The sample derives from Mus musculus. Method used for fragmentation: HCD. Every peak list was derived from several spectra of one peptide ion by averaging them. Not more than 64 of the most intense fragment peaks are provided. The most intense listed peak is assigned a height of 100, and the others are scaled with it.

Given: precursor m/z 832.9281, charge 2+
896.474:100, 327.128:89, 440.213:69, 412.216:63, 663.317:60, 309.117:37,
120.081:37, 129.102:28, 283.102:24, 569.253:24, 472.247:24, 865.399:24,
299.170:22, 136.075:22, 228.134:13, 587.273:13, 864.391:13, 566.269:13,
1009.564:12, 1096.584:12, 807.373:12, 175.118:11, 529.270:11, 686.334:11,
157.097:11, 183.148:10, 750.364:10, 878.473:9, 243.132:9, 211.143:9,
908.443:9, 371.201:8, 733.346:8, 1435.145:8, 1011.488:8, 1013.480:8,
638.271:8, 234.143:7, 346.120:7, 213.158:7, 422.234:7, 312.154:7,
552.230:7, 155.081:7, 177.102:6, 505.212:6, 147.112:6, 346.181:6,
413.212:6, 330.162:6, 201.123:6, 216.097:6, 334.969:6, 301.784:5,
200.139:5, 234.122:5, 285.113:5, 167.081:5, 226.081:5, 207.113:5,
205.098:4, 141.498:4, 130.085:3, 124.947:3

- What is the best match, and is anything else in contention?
  * E(-18.01)TNLESLPLVDTHSK	firm, 99%

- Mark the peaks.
  129.102 is y1-18 | 130.085 is y1-17 | 147.112 is y1 | 183.148 is internal LP-28 | 200.139 is internal NL-28 | 201.123 is internal SL | 211.143 is internal LP | 213.158 is internal LV | 216.097 is internal TN | 228.134 is internal NL | 234.143 is y2 | 243.132 is internal LE | 309.117 is b3-18 | 312.154 is internal LES-18 | 327.128 is b3 | 330.162 is internal LES | 371.201 is y3 | 412.216 is a4 | 413.212 is a4 isotope | 440.213 is b4 | 472.247 is y4 | 552.230 is b5-17 | 569.253 is b5 | 587.273 is y5 | 638.271 is b6-18 | 686.334 is y6 | 878.473 is y8-18 | 896.474 is y8 | 1009.564 is y9 | 1096.584 is y10